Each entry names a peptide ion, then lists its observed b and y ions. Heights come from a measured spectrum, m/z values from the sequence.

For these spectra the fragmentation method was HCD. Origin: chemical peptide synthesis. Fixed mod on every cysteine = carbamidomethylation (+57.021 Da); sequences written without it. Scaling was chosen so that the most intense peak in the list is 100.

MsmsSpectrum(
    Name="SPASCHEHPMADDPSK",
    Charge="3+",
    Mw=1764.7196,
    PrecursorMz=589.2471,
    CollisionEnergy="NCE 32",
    ions=[(147.11, 15, "y1"), (185.09, 27, "b2"), (234.14, 14, "y2"), (256.13, 12, "b3"), (331.20, 100, "y3"), (343.16, 3, "b4"), (430.69, 22, "y8(2+)"), (446.22, 9, "y4"), (453.68, 7, "b8(2+)"), (499.22, 2, "y9(2+)"), (502.21, 4, "b9(2+)"), (503.19, 1, "b5"), (561.25, 2, "y5"), (563.75, 1, "y10(2+)"), (567.73, 4, "b10(2+)"), (603.24, 3, "b11(2+)"), (632.27, 15, "y11(2+)"), (632.29, 15, "y6"), (640.25, 2, "b6"), (660.76, 5, "b12(2+)"), (712.29, 8, "y12(2+)"), (718.27, 42, "b13(2+)"), (755.81, 27, "y13(2+)"), (763.33, 7, "y7"), (766.80, 2, "b14(2+)"), (769.29, 7, "b7"), (791.32, 38, "y14(2+)"), (810.31, 1, "b15(2+)"), (839.85, 4, "y15(2+)"), (860.38, 23, "y8"), (906.35, 16, "b8"), (997.44, 4, "y9"), (1126.48, 2, "y10"), (1134.45, 1, "b10"), (1263.54, 1, "y11"), (1435.54, 1, "b13")]
)

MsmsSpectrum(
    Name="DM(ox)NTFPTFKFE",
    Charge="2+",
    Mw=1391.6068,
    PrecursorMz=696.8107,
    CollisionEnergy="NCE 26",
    ions=[(148.06, 8, "y1"), (263.07, 37, "b2"), (295.13, 34, "y2"), (377.11, 14, "b3"), (384.70, 1, "y6(2+)"), (423.22, 31, "y3"), (458.23, 1, "y7(2+)"), (478.16, 40, "b4"), (549.75, 1, "b9(2+)"), (565.78, 1, "y9(2+)"), (570.29, 10, "y4"), (623.28, 4, "b10(2+)"), (625.23, 15, "b5"), (639.30, 1, "y10(2+)"), (671.34, 6, "y5"), (768.39, 100, "y6"), (823.33, 2, "b7"), (915.46, 25, "y7"), (970.40, 4, "b8"), (1016.51, 6, "y8"), (1098.49, 2, "b9"), (1130.55, 12, "y9"), (1245.56, 1, "b10")]
)

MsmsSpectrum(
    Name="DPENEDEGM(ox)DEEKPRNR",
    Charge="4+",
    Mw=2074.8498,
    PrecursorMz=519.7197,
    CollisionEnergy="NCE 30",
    ions=[(213.09, 44, "b2"), (342.13, 26, "b3"), (397.52, 29, "y9(3+)"), (400.23, 30, "y6(2+)"), (416.53, 46, "y10(3+)"), (459.55, 38, "y11(3+)"), (464.75, 34, "y7(2+)"), (497.89, 30, "y12(3+)"), (522.27, 95, "y8(2+)"), (540.90, 22, "y13(3+)"), (578.92, 49, "y14(3+)"), (595.78, 44, "y9(2+)"), (624.29, 100, "y10(2+)"), (688.81, 20, "y11(2+)"), (746.33, 36, "y12(2+)")]
)

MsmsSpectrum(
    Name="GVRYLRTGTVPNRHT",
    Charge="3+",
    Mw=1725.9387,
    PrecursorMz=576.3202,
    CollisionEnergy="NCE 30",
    ions=[(120.07, 26, "y1"), (157.10, 15, "b2"), (257.12, 40, "y2"), (312.66, 19, "y5(2+)"), (373.23, 35, "b6(2+)"), (552.32, 30, "b10(2+)"), (624.32, 100, "y5"), (657.87, 15, "b12(2+)"), (707.88, 23, "y12(2+)"), (735.92, 65, "b13(2+)"), (881.46, 13, "y8"), (982.51, 18, "y9")]
)

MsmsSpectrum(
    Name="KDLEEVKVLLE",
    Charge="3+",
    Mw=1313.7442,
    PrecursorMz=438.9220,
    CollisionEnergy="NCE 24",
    ions=[(148.06, 100, "y1"), (244.13, 3, "b2"), (261.14, 10, "y2"), (357.21, 5, "b3"), (471.27, 12, "b8(2+)"), (486.26, 9, "b4"), (527.81, 66, "b9(2+)"), (584.35, 29, "b10(2+)"), (601.39, 7, "y5"), (615.30, 12, "b5"), (700.46, 2, "y6"), (714.37, 31, "b6"), (829.50, 1, "y7"), (842.46, 8, "b7"), (941.53, 3, "b8"), (1054.61, 2, "b9")]
)

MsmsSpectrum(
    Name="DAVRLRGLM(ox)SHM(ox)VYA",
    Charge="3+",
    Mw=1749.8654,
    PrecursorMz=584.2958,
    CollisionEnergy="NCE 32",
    ions=[(187.07, 2, "b2"), (253.12, 41, "y2"), (352.19, 2, "y3"), (356.22, 1, "b6(2+)"), (442.24, 1, "b4"), (499.22, 1, "y4"), (514.79, 1, "b9(2+)"), (558.30, 4, "b10(2+)"), (626.83, 100, "b11(2+)"), (700.35, 44, "b12(2+)"), (749.88, 26, "b13(2+)"), (831.42, 1, "b14(2+)")]
)

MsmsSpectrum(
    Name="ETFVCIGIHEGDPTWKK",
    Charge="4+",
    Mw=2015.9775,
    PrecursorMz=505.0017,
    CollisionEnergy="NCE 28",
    ions=[(147.11, 22, "y1"), (231.10, 11, "b2"), (275.21, 9, "y2"), (330.20, 92, "y5(2+)"), (423.22, 9, "y11(3+)"), (460.91, 8, "y12(3+)"), (514.26, 87, "y13(3+)"), (547.28, 27, "y14(3+)"), (549.27, 28, "y9(2+)"), (562.33, 12, "y4"), (596.30, 9, "y15(3+)"), (605.81, 6, "y10(2+)"), (634.33, 100, "y11(2+)"), (659.39, 54, "y5"), (690.87, 62, "y12(2+)"), (750.35, 2, "b6"), (770.88, 81, "y13(2+)"), (807.37, 2, "b7"), (820.42, 15, "y14(2+)"), (831.44, 11, "y7"), (960.48, 8, "y8"), (1097.54, 6, "y9")]
)

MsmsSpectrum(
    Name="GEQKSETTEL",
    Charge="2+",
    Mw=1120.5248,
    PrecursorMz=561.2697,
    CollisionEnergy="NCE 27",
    ions=[(132.10, 58, "y1"), (187.07, 46, "b2"), (261.14, 28, "y2"), (315.13, 26, "b3"), (362.19, 18, "y3"), (431.20, 8, "b8(2+)"), (443.22, 8, "b4"), (468.24, 12, "y8(2+)"), (495.72, 13, "b9(2+)"), (530.26, 10, "b5"), (659.30, 36, "b6"), (760.35, 47, "b7"), (807.41, 33, "y7"), (861.39, 100, "b8"), (935.47, 42, "y8"), (990.44, 99, "b9")]
)

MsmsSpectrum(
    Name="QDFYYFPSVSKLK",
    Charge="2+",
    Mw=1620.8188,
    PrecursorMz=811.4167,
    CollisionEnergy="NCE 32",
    ions=[(147.11, 9, "y1"), (244.09, 43, "b2"), (260.20, 9, "y2"), (391.16, 48, "b3"), (475.32, 26, "y4"), (554.22, 9, "b4"), (758.48, 100, "y7"), (905.55, 64, "y8"), (1068.61, 46, "y9"), (1231.67, 19, "y10"), (1378.74, 20, "y11")]
)

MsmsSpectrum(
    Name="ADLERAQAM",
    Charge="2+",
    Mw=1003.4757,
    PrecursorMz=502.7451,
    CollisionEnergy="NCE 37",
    ions=[(150.06, 100, "y1"), (187.07, 31, "b2"), (221.10, 31, "y2"), (300.16, 6, "b3"), (328.67, 1, "b6(2+)"), (392.70, 1, "b7(2+)"), (428.22, 2, "b8(2+)"), (429.20, 2, "b4"), (576.29, 34, "y5"), (585.30, 27, "b5"), (656.34, 22, "b6"), (705.33, 68, "y6"), (784.39, 56, "b7"), (818.42, 77, "y7"), (855.43, 16, "b8"), (933.45, 30, "y8")]
)

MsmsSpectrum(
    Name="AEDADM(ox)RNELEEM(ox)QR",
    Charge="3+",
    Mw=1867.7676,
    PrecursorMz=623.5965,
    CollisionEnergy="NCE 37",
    ions=[(175.12, 28, "y1"), (201.09, 100, "b2"), (303.18, 10, "y2"), (316.11, 37, "b3"), (450.21, 17, "y3"), (502.18, 3, "b5"), (579.26, 30, "y4"), (610.79, 11, "y9(2+)"), (684.31, 25, "y10(2+)"), (708.30, 43, "y5"), (741.82, 9, "y11(2+)"), (777.34, 16, "y12(2+)"), (821.38, 17, "y6"), (834.85, 27, "y13(2+)"), (950.42, 5, "y7"), (1048.40, 7, "b9"), (1064.47, 5, "y8")]
)

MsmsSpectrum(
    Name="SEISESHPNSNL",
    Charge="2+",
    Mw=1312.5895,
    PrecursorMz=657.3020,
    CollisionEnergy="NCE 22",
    ions=[(132.10, 4, "y1"), (217.08, 82, "b2"), (246.14, 9, "y2"), (330.17, 39, "b3"), (333.18, 4, "y3"), (417.20, 13, "b4"), (447.22, 1, "y4"), (491.22, 1, "b9(2+)"), (492.72, 2, "y9(2+)"), (534.73, 2, "b10(2+)"), (544.27, 18, "y5"), (546.24, 5, "b5"), (549.26, 55, "y10(2+)"), (591.75, 34, "b11(2+)"), (613.79, 3, "y11(2+)"), (633.27, 3, "b6"), (681.33, 7, "y6"), (768.36, 25, "y7"), (770.33, 12, "b7"), (897.41, 20, "y8"), (981.43, 9, "b9"), (984.44, 100, "y9"), (1068.46, 13, "b10"), (1097.52, 51, "y10"), (1182.50, 8, "b11")]
)

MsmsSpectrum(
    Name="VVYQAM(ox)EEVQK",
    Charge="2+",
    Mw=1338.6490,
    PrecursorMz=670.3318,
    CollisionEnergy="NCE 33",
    ions=[(147.11, 23, "y1"), (199.14, 79, "b2"), (275.17, 32, "y2"), (362.21, 8, "b3"), (374.24, 29, "y3"), (390.18, 2, "y6(2+)"), (489.73, 3, "y8(2+)"), (490.27, 2, "b4"), (503.28, 27, "y4"), (561.30, 5, "b5"), (571.26, 7, "y9(2+)"), (632.33, 26, "y5"), (779.36, 28, "y6"), (850.40, 100, "y7"), (978.46, 26, "y8"), (1141.52, 41, "y9"), (1240.59, 4, "y10")]
)